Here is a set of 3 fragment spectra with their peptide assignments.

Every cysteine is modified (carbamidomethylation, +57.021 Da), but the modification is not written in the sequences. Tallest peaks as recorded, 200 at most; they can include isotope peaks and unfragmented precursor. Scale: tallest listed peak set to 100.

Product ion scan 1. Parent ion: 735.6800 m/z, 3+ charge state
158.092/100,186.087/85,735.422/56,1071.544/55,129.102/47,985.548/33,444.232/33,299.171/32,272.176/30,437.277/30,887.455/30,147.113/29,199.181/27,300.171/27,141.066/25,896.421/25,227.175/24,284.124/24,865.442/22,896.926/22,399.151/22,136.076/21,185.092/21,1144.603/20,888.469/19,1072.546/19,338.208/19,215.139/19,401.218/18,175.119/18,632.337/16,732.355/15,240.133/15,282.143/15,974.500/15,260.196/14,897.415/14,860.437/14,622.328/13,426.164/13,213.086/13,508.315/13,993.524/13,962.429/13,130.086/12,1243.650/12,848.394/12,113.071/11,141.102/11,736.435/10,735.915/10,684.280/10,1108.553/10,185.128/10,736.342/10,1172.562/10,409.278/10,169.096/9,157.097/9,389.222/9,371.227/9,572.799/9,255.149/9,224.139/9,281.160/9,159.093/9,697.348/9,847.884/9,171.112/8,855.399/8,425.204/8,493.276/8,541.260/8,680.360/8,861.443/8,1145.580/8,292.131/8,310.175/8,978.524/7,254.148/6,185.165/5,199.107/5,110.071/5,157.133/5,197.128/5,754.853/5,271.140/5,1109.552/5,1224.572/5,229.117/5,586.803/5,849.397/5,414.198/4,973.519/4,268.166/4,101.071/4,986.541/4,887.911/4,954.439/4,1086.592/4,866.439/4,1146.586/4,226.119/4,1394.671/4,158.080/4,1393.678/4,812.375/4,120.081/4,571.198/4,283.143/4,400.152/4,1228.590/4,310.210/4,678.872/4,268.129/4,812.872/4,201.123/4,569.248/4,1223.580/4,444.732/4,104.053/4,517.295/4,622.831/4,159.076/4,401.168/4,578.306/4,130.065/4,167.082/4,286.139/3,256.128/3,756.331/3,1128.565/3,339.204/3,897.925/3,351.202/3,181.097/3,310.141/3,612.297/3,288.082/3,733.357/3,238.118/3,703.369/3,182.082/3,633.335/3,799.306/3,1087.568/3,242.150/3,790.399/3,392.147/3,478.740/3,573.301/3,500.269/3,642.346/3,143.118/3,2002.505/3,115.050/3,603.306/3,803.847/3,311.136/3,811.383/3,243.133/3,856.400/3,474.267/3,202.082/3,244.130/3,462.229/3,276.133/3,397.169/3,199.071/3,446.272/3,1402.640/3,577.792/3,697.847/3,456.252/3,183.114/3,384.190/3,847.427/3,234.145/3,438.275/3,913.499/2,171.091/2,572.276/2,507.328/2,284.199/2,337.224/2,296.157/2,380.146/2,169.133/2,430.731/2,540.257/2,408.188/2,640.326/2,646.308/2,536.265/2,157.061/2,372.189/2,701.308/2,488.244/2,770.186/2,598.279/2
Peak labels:
147.11	y1+ +K
260.20	y2+ +L
517.30	y4+ +QE
680.36	y5+ +Y
865.44	y7+ +GQ
993.52	y8+ +K
1108.55	y9+ +D
1223.58	y10+ +D
612.30	y10++
1393.68	y12+ +GL
697.35	y12++
754.85	y13++ +D
812.38	y14++ +D
847.88	y15++ +A
896.42	y16++ +P
186.09	b2+ +NA
299.17	b3+ +I
414.20	b4+ +D
129.10	y1-H2O+
130.09	y1-NH3+
371.23	y3-H2O+
500.27	y4-NH3+
790.40	y6-H2O+
847.43	y7-H2O+
887.91	y16-NH3++
281.16	b3-H2O+
282.14	b3-NH3+
397.17	b4-NH3+
158.09	a2+
284.12	DPA internal
286.14	DGL internal
288.08	DDG internal
399.15	DPAD internal
401.17	DDGL internal
101.07	immonium Q
136.08	immonium Y
400.15	DPAD internal M+1
697.85	y12++ M+1
812.87	y14++ M+1
866.44	y7+ M+1
896.93	y16++ M+1
1109.55	y9+ M+1
1394.67	y12+ M+1
Best candidate: NAIDPADDGLDDKGQYQELK
Match probability: 99%
Modified residues: none
Theoretical neutral mass: 2204.0233 Da

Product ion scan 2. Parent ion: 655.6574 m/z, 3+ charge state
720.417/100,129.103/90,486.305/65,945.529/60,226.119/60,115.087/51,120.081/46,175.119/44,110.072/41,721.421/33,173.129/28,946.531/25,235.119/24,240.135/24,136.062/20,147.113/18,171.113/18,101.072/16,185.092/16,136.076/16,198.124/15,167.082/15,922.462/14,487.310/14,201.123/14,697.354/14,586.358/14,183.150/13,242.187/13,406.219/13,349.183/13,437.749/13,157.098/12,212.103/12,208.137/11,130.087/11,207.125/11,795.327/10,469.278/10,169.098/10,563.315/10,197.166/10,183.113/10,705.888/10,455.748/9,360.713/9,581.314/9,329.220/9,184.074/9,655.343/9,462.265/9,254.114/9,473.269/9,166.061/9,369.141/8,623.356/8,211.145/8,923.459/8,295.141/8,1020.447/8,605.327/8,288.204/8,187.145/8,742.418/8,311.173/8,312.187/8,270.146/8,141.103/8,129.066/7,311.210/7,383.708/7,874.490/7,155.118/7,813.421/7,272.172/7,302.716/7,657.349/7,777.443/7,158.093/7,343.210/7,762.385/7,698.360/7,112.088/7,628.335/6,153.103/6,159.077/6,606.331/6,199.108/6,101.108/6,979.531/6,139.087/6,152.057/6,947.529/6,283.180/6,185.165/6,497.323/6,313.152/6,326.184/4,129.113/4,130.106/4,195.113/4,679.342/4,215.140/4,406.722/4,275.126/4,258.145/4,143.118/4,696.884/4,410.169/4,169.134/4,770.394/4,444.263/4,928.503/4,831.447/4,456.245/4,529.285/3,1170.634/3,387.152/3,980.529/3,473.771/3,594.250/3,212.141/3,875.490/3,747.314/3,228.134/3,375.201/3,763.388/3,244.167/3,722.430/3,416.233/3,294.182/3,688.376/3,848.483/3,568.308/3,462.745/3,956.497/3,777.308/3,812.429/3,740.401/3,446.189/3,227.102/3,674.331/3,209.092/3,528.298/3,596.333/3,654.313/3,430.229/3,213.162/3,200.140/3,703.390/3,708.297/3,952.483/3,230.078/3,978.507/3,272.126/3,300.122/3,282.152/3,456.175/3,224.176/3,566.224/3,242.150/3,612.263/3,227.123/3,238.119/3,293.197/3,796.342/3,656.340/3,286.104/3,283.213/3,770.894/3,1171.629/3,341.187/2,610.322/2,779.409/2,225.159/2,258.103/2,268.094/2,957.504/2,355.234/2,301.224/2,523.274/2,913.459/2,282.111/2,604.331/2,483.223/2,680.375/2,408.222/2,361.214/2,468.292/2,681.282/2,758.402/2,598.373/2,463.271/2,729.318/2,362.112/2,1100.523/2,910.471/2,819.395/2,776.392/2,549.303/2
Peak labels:
175.12	y1+ +R
288.20	y2+ +L
486.31	y4+ +PT
312.19	y5++ +H
720.42	y6+ +P
360.71	y6++
848.48	y7+ +Q
945.53	y8+ +P
473.27	y8++
1170.63	y10+ +PQ
242.19	b2+ +KI
329.22	b3+ +S
628.34	b6+ +PSD
795.33	b7+ +S[+79.9663]
1020.45	b9+ +PQ
158.09	y1-NH3+
468.29	y4-H2O+
469.28	y4-NH3+
703.39	y6-NH3+
831.45	y7-NH3+
416.23	y7-NH3++
928.50	y8-NH3+
528.30	y9-H2O++
224.18	b2-H2O+
225.16	b2-NH3+
311.21	b3-H2O+
610.32	b6-H2O+
697.35	b7-H3PO4+
349.18	b7-H3PO4++
922.46	b9-H3PO4+
101.11	a1+
301.22	a3+
254.11	SPS-H2O internal
272.13	SPS internal
282.11	PSD-H2O internal
300.12	PSD internal
387.15	SPSD internal
101.07	immonium Q
110.07	immonium H
112.09	immonium R-NH3
129.11	immonium R
361.21	y6++ M+1
473.77	y8++ M+1
487.31	y4+ M+1
698.36	b7-H3PO4+ M+1
721.42	y6+ M+1
722.43	y6+ M+2
923.46	b9-H3PO4+ M+1
946.53	y8+ M+1
947.53	y8+ M+2
1171.63	y10+ M+1
Best candidate: KISPSDS[+79.9663]PQPQPHPTLR
Match probability: 90%
Modified residues: phosphorylation on S7
Theoretical neutral mass: 1963.9517 Da

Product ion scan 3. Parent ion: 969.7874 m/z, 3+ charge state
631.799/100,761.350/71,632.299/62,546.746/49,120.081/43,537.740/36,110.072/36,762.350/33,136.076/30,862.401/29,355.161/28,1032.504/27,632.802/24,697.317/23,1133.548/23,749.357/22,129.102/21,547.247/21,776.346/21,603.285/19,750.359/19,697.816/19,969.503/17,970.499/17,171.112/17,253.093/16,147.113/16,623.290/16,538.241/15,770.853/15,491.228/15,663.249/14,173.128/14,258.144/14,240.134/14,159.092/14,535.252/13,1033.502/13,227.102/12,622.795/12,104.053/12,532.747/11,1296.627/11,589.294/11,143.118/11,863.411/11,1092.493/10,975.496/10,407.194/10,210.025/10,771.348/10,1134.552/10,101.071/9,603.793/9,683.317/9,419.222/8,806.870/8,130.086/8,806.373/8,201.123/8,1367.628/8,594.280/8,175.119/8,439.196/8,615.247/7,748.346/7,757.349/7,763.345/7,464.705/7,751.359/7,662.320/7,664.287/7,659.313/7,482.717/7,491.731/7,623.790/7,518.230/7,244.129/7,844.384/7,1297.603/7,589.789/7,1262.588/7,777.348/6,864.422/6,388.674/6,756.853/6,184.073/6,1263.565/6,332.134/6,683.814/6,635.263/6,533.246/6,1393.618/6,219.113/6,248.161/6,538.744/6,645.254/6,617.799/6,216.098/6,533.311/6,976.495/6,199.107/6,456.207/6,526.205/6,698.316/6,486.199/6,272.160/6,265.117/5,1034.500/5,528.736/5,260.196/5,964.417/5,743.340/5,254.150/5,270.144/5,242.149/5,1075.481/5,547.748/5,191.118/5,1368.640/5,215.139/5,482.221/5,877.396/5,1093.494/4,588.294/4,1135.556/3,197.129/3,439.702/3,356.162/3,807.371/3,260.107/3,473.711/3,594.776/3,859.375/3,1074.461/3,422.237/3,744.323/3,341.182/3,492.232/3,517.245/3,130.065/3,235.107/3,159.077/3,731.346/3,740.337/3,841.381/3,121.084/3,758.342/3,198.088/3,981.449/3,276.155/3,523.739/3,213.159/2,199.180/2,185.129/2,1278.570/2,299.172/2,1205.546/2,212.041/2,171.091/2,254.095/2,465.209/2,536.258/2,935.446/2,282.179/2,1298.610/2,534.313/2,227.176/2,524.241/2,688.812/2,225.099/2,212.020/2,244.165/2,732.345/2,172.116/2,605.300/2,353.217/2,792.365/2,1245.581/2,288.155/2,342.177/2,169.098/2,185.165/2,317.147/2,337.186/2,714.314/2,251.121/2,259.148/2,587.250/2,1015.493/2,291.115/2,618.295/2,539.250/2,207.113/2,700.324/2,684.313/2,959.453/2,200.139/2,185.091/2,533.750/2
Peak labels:
147.11	y1+ +K
276.16	y2+ +E
407.19	y3+ +M
535.25	y4+ +Q
664.29	y5+ +E
761.35	y6+ +P
862.40	y7+ +T
975.50	y8+ +L
1032.50	y9+ +G
1133.55	y10+ +T
1296.63	y11+ +Y
1367.63	y12+ +A
253.09	b2+ +HD
526.21	b4+ +WS
332.13	b5++ +H
776.35	b6+ +I
388.67	b6++
877.40	b7+ +T
439.20	b7++
964.42	b8+ +S
482.72	b8++
1092.49	b9+ +Q
546.75	b9++
603.29	b10++ +I
1262.59	b11+ +G
631.80	b11++
1393.62	b12+ +M
697.32	b12++
770.85	b13++ +F
806.37	b14++ +A
129.10	y1-H2O+
130.09	y1-NH3+
258.14	y2-H2O+
517.25	y4-H2O+
518.23	y4-NH3+
743.34	y6-H2O+
744.32	y6-NH3+
844.38	y7-H2O+
749.36	y13-NH3++
645.25	b5-H2O+
758.34	b6-H2O+
859.38	b7-H2O+
473.71	b8-H2O++
1074.46	b9-H2O+
537.74	b9-H2O++
594.28	b10-H2O++
1245.58	b11-NH3+
622.80	b11-H2O++
623.29	b11-NH3++
688.81	b12-NH3++
225.10	a2+
143.12	IG-CO internal
159.08	TG internal
171.11	IG internal
191.12	FA-CO internal
197.13	IT-H2O internal
198.09	SQ-H2O internal
199.11	TP internal
207.11	AY-CO internal
215.14	IT internal
216.10	SQ internal
219.11	FA internal
227.10	PE internal
235.11	AY internal
242.15	QI internal
254.15	TGL-H2O internal
260.11	QM internal
265.12	YT internal
272.16	TGL internal
299.17	QIG internal
317.15	TSQ internal
355.16	PEQ internal
456.21	TPEQ internal
486.20	PEQM internal
615.25	PEQME internal
101.07	immonium Q
104.05	immonium M
110.07	immonium H
120.08	immonium F
136.08	immonium Y
159.09	immonium W
121.08	immonium F M+1
172.12	IG internal M+1
254.10	b2+ M+1
259.15	y2-H2O+ M+1
356.16	PEQ internal M+1
439.70	b7++ M+1
536.26	y4+ M+1
538.24	b9-H2O++ M+1
538.74	b9-H2O++ M+2
539.25	b9-H2O++ M+3
547.25	b9++ M+1
547.75	b9++ M+2
594.78	b10-H2O++ M+1
623.79	b11-NH3++ M+1
632.30	b11++ M+1
632.80	b11++ M+2
697.82	b12++ M+1
698.32	b12++ M+2
762.35	y6+ M+1
771.35	b13++ M+1
777.35	b6+ M+1
806.87	b14++ M+1
807.37	b14++ M+2
863.41	y7+ M+1
864.42	y7+ M+2
976.50	y8+ M+1
1033.50	y9+ M+1
1034.50	y9+ M+2
1093.49	b9+ M+1
1134.55	y10+ M+1
1135.56	y10+ M+2
1368.64	y12+ M+1
Best candidate: HDWSHITSQIGMFAYTGLTPEQMEK
Match probability: 99%
Modified residues: none
Theoretical neutral mass: 2906.3368 Da

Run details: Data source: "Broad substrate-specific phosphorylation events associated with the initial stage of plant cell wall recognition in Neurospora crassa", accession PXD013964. The sample under study is from Neurospora crassa. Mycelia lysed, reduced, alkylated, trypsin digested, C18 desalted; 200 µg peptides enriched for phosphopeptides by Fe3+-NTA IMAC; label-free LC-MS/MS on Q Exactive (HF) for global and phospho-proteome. Peptides were produced with trypsin as the protease.